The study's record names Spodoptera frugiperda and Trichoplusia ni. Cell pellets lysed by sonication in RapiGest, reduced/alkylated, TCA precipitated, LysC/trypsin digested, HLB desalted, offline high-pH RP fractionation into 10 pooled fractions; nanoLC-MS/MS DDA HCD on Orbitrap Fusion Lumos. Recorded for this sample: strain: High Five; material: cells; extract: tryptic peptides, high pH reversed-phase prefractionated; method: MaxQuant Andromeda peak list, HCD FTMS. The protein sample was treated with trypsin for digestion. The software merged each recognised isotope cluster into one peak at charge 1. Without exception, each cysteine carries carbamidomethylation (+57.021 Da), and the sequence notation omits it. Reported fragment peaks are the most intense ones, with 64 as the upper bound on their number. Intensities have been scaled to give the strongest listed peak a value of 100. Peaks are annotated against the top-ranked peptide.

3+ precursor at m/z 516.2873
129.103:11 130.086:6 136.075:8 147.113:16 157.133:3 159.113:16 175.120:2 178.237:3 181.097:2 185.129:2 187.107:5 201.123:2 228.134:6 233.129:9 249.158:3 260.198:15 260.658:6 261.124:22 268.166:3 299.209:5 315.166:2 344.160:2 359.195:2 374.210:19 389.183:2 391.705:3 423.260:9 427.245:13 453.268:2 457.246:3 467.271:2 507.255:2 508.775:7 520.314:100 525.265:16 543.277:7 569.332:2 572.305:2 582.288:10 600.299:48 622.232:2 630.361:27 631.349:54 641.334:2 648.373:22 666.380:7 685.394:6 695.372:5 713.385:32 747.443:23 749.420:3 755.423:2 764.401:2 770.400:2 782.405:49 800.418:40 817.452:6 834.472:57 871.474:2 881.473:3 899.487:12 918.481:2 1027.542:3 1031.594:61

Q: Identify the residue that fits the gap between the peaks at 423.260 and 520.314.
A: The gap comes to 97.054. The residue that fits is proline (P), residue mass 97.053.

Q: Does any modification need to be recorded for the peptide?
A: Yes. Modification entry: deamidation on N5.

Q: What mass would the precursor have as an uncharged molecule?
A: 1545.840 Da. Working: subtract the proton mass 1.00728 from the m/z, then multiply by 3.

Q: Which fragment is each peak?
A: y1 +K 147.113 | y2 +I 260.198 | y3 +Y 423.260 | y4 +P 520.314 | y4(2+) 260.658 | y5 +Q 648.373 | y6 +V 747.443 | y7 +S 834.472 | b3 +KAV 299.209 | b5 +EN(deam) 543.277 | b6 +G 600.299 | b7 +L 713.385 | b8 +S 800.418 | b9 +V 899.487 | b10 +Q 1027.542 | y1-H2O 129.103 | y1-NH3 130.086 | y5-NH3 631.349 | y7-NH3 817.452 | b5-H2O 525.265 | b6-H2O 582.288 | b7-H2O 695.372 | b8-H2O 782.405 | b8-H2O(2+) 391.705 | b9-H2O 881.473 | a6 572.305 | SV-CO internal 159.113 | SV internal 187.107 | LS internal 201.123 | VQ internal 228.134 | PY-CO internal 233.129 | PY internal 261.124 | SVQ internal 315.166 | PYI internal 374.210 | QPY internal 389.183 | imm Y 136.075

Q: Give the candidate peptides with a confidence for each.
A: KAVEN(deam)GLSVQPYIK - high

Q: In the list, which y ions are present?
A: y1, y2, y3, y4, y5, y6 and y7.

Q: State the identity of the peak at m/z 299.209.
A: At m/z 299.209: b3, corresponding to the first 3 residues (KAV), charge 1+.

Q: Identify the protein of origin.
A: Cytoplasmic aconitate hydratase (LOC113491646, A0A7E5V8A9, Trichoplusia ni), residues 459 to 472.

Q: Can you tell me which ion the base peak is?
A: m/z 520.314 corresponds to y4, i.e. the last 4 residues (PYIK), charge 1+.